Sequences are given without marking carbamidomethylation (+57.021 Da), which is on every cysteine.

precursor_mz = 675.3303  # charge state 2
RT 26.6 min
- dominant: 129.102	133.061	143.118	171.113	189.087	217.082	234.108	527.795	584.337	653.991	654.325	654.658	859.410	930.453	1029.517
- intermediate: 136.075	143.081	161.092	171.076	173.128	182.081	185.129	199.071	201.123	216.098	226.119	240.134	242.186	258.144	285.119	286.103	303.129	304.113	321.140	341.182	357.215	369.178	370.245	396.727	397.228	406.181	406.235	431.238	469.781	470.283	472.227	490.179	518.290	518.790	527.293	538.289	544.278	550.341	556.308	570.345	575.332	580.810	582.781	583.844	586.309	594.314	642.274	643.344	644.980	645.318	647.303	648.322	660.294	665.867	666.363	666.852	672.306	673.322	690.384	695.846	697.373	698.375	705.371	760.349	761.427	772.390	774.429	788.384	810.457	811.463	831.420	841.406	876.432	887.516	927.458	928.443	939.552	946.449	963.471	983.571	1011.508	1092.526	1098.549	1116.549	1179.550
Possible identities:
* GLSESDAKAAVSTN | confident
Mods: none | Elemental formula: C54H92N16O24 | Monoisotopic mass: 1348.6470 Da | Precursor error: -0.7 ppm | Bond coverage: 12 of 13 | Source protein: Ribonuclease P protein subunit p30 (RPP30, P78346) | Precursor neutral mass: 1348.646 Da | Order not fixed by the main ion series: G1-L2
Labelled peaks:
y1	133.061
internal AA	143.081
a2	143.118
internal ST-CO	161.092
internal ST-H2O	171.076
b2	171.113
internal LS-CO	173.128
internal ST	189.087
internal LS	201.123
y2-H2O	216.098
y2-NH3	217.082
y2	234.108
b3-H2O	240.134
b3	258.144
y3-H2O	303.129
y3-NH3	304.113
y3	321.140
b4-H2O	369.178
internal KAAV	370.245
y6-H2O	544.278
b7-H2O	642.274
b7	660.294
y7	690.384
y8	761.427
b8	788.384
a9	831.420
b9-H2O	841.406
b9	859.410
y9	876.432
b10	930.453
y10-NH3	946.449
y10	963.471
b11-H2O	1011.508
b11	1029.517
y11	1092.526
b12-H2O	1098.549
b12	1116.549
y12	1179.550

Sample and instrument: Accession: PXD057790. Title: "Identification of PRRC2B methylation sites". Organism(s): Homo sapiens. The study asks whether arginines in the RG-rich regions of the human RNA-binding protein PRRC2B are methylated. HA-tagged PRRC2B was immunoprecipitated from transfected HEK 293T cells, digested with chymotrypsin and analysed by LC-MS/MS to map methylated arginines. Sample details: strain: HEK 293T; extract: chymotrypsin digest. Digestion enzyme: chymotrypsin. Mass spectrometer Q Exactive, fragmentation HCD.